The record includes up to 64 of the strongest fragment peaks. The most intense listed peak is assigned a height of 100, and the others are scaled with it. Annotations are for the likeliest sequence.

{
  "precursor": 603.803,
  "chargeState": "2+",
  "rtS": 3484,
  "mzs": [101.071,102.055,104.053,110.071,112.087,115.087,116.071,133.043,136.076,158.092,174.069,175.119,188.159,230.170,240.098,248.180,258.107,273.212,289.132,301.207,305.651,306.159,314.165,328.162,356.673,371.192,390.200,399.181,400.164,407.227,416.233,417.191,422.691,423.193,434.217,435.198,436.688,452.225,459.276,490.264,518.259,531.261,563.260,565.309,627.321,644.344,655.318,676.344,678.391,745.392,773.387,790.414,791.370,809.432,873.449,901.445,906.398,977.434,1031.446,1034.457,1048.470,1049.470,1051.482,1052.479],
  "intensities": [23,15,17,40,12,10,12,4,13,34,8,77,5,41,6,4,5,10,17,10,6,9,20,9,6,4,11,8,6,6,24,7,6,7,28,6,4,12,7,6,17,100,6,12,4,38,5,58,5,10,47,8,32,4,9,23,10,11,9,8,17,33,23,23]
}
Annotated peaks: y1+ +R (175.12), y2+ +M (306.16), y3+ +Q (434.22), y4+ +E (563.26), y5+ +I (676.34), y6+ +D (791.37), y7+ +D (906.40), b1+ +[+229.1629]-A (301.21), b2+ +D (416.23), b3+ +D (531.26), b4+ +I (644.34), b5+ +E (773.39), b6+ +Q (901.45), y1-NH3+ (158.09), y2-NH3+ (289.13), y3-NH3+ (417.19), a1+ (273.21), a5+ (745.39), a6+ (873.45), EQ-H2O internal (240.10), EQ internal (258.11), IEQ internal (371.19), immonium Q (101.07), immonium E (102.06), immonium M (104.05), immonium R-NH3 (112.09), whole tag (230.17)
Peptide: [+229.1629]-ADDIEQMR (99%)
Formula: C46[13C]4H84N13[15N]O18S
Theoretical neutral mass: 1205.5913 Da
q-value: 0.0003
Protein match: TBC1 domain family member 9B (Tbc1d9b, Q5SVR0)
Organism: Mus musculus

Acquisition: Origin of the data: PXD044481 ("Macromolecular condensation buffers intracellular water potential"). The sample originates from Mus musculus. Sample conditions: material: primary lung fibroblasts; tmt channels: control, hypoosmotic, hyperosmotic, low temperature, high temperature (duplicates) mixed in one run. The digestion used trypsin. Instrument: Q Exactive (fragmentation by HCD).